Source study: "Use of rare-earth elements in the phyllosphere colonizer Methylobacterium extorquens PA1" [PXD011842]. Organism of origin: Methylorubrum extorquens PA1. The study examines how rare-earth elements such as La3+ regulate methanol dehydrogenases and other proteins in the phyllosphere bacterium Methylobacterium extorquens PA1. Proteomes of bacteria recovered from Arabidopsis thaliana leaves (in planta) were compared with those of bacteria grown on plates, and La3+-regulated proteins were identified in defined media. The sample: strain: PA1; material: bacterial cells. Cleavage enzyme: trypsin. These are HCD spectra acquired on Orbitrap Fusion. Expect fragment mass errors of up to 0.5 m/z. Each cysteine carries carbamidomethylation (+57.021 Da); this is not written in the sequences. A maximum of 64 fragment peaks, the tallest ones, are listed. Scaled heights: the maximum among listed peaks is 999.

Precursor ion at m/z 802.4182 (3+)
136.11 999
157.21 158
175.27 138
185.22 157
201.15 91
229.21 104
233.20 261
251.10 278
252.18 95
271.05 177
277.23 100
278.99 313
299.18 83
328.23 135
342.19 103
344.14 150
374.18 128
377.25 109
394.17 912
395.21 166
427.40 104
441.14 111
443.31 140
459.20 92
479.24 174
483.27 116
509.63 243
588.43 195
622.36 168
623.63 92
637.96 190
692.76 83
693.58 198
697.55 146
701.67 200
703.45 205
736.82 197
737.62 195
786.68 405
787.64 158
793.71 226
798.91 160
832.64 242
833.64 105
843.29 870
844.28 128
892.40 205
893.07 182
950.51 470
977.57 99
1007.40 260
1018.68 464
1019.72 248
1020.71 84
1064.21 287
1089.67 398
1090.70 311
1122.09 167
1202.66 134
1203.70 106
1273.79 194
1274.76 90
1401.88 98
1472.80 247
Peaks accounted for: 175.27 = y1, 374.18 = y3, 588.43 = y5, 703.45 = y6, 832.64 = y7, 1018.68 = y8, 1089.67 = y9, 1202.66 = y10, 1273.79 = y11, 1401.88 = y12, 701.67 = y12++, 1472.80 = y13, 736.82 = y13++, 786.68 = y14++, 843.29 = y15++, 950.51 = y17++, 1064.21 = y19++, 278.99 = b2, 394.17 = b3, 622.36 = b5, 251.10 = a2, 479.24 = a4, 136.11 = immonium Y, 395.21 = b3 isotope, 833.64 = y7 isotope, 1019.72 = y8 isotope, 1090.70 = y9 isotope, 1274.76 = y11 isotope
Peptide call: YDDLDVIVAQALAWEDTLAKR
How sure: 0.99
Chemical formula: C108H169N27O35
Theoretical neutral mass: 2404.2274 Da
Share of listed intensity explained: 62%
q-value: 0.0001
Order not fixed by the main ion series: Y1-D2, T17-L18, A19-K20